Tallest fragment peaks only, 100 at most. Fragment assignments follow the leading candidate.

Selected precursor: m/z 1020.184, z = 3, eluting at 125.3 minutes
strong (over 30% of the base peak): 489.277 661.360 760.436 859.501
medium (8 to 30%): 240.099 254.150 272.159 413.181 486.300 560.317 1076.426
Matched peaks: 859.50 [y9], 760.44 [y8], 661.36 [y7], 489.28 [y5], 254.15 [b3-H2O], 560.32 [y6], 272.16 [b3], 486.30 [b5], 413.18 [internal EPW]
Putative IDs:
1. VATITPIEGEPWEQEYDQIVVTAGAVSR [probable, 90%]
Modifications: none
Elemental formula: C136H212N34O46
Calculated monoisotopic mass: 3057.5295 Da
Precursor neutral mass: 3057.530 Da
Order taken from the database: V1-T3, I4-T5, P6-I19, G24-R28

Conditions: Organism of origin: Microbacterium sp. LEw-1055. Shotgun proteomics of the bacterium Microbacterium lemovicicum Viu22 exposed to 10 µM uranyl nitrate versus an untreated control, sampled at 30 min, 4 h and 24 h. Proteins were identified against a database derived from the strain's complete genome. For digestion, trypsin was used. MS used: Q Exactive HF.